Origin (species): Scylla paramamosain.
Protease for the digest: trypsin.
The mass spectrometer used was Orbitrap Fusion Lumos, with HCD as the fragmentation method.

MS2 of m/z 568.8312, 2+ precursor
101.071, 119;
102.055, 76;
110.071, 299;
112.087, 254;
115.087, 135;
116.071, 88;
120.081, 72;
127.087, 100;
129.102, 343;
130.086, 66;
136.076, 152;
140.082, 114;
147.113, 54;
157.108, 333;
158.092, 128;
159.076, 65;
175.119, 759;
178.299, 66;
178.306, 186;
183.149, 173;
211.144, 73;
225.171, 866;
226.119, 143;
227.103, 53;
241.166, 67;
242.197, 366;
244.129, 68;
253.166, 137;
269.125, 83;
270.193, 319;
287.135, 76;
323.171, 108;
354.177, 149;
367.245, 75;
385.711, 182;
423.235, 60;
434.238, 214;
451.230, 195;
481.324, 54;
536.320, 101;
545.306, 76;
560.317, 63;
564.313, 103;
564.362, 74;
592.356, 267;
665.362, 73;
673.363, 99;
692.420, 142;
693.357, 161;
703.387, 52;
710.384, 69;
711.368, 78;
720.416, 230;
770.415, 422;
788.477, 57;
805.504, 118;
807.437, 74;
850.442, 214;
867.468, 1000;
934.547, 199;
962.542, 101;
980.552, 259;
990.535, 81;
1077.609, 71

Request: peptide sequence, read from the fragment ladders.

At charge 2+, a precursor m/z of 568.8312 gives a neutral mass of 1135.648 Da.

y series read C-terminus first; origin at water plus a proton (19.018):
y1 175.119: +156.101 = R
y? 545.306: +370.187 = an unresolved gap
y? 673.363: +128.057 = Q
y? 770.415: +97.052 = P
y? 867.468: +97.053 = P
y? 980.552: +113.084 = L/I
Going from the last y ion to the whole peptide (MH+): 156.10 = R

The b ladder begins at 1.007 (a proton) and is read from the N-terminus:
b2 270.193: +269.186 = a gap (could be L/I + R, in either order)
b3 367.245: +97.052 = P
b5 592.356: +225.111 = a gap (could be P + Q, in either order)
b6 720.416: +128.060 = Q
b8 962.542: +242.126 = a gap (could be E + L/I, or K + N, in either order)
Spacing between the final b ion and MH+ minus water: 156.10 = R

These singly charged ions give only part of the sequence: RLPPQQ{242.126}R. Leu and Ile weigh the same, so both are written L.

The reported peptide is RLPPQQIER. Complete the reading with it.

Gap 242.126 -> IE (242.127)
Total: 1135.646 Da calculated, 1135.648 Da from the precursor.

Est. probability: 99%
Fragment matches: 175.12 y1 | 545.31 y4 | 673.36 y5 | 770.42 y6 | 385.71 y6^2+ | 867.47 y7 | 434.24 y7^2+ | 980.55 y8 | 270.19 b2 | 367.25 b3 | 592.36 b5 | 720.42 b6 | 962.54 b8 | 157.11 y1-H2O | 158.09 y1-NH3 | 287.14 y2-NH3 | 850.44 y7-NH3 | 253.17 b2-NH3 | 703.39 b6-NH3 | 242.20 a2 | 564.36 a5 | 692.42 a6 | 934.55 a8 | 560.32 prec-NH3^2+ | 183.15 int. LP-CO | 211.14 int. LP | 226.12 int. PQ | 323.17 int. PPQ | 354.18 int. PQQ | 451.23 int. PPQQ | 564.31 int. PPQQI | 693.36 int. PPQQIE | 101.07 imm. Q | 102.06 imm. E | 112.09 imm. R-NH3